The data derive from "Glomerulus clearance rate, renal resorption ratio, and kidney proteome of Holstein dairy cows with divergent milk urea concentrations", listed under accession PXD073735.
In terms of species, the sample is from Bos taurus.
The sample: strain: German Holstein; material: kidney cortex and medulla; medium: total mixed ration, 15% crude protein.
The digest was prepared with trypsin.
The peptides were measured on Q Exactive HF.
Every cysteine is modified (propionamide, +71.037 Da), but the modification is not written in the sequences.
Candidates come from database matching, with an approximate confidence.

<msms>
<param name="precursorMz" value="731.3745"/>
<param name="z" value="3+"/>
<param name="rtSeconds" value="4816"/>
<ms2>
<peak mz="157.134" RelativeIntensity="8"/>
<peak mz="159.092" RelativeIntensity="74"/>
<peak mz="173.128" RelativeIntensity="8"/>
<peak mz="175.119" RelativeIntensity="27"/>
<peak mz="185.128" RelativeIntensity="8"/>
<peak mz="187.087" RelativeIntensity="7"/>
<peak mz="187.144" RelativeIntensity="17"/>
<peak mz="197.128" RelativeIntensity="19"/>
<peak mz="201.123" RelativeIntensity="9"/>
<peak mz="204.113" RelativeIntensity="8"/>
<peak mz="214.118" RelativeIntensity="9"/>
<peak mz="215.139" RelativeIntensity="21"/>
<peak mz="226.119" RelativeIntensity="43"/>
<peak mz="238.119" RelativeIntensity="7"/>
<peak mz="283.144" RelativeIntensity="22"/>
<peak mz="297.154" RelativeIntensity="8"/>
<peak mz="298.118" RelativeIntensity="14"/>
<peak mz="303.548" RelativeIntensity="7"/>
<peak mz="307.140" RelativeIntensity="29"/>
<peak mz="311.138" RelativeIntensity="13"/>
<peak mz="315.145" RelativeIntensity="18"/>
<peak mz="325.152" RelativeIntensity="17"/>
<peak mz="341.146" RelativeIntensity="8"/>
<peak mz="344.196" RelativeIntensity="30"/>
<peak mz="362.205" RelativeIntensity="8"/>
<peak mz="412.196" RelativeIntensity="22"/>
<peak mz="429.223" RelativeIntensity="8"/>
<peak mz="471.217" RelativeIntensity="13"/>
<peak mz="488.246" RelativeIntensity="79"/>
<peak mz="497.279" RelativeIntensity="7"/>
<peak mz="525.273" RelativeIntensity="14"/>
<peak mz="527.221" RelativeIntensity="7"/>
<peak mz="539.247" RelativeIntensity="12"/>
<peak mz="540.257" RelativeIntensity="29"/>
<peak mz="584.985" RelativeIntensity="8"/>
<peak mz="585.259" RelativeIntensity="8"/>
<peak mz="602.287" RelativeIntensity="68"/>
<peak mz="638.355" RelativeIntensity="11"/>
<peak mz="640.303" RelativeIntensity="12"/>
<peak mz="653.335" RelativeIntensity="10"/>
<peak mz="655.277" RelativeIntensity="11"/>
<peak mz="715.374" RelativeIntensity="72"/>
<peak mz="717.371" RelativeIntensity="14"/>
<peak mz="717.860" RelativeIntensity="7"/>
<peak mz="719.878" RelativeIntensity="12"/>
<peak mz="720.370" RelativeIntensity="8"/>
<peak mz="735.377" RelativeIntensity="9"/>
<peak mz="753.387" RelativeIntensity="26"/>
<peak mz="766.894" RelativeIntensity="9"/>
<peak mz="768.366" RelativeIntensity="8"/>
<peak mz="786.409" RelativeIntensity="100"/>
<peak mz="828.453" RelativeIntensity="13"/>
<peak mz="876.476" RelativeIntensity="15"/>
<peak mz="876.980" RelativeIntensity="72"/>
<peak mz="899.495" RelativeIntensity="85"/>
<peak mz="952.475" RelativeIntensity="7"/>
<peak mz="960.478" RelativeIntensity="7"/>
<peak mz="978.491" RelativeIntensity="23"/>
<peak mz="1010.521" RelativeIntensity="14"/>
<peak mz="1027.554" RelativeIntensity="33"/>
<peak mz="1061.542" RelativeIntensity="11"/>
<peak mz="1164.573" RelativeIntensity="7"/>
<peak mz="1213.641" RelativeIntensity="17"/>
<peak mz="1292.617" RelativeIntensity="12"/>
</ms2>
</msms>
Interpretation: LTFYLDPQWQLALNPSER selected as M+1
Certainty: fairly high, 90%
Elemental formula: C102H151N25O29 | Matched intensity: 74% | Order not fixed by the main ion series: L1-T2, P7-Q8, P15-E17
Fragment assignments: 157.134 internal-LA-CO | 159.092 immonium W | 175.119 y1 | 185.128 internal-LA | 187.144 a2 | 197.128 b2-H2O | 215.139 b2 | 226.119 internal-PQ | 283.144 internal-FY-CO | 311.138 internal-FY | 315.145 internal-QW | 341.146 internal-DPQ | 344.196 b3-H2O | 362.205 b3 | 412.196 internal-PQW | 471.217 y4-NH3 | 488.246 y4 | 497.279 a4 | 525.273 b4 | 527.221 internal-DPQW | 539.247 internal-FYLD | 540.257 internal-PQWQ | 585.259 y5-NH3 | 602.287 y5 | 638.355 b5 | 715.374 y6 | 719.878 y12++ | 735.377 b6-H2O | 753.387 b6 | 786.409 y7 | 899.495 y8 | 960.478 b8-H2O | 978.491 b8 | 1010.521 y9-NH3 | 1027.554 y9 | 1164.573 b9 | 1213.641 y10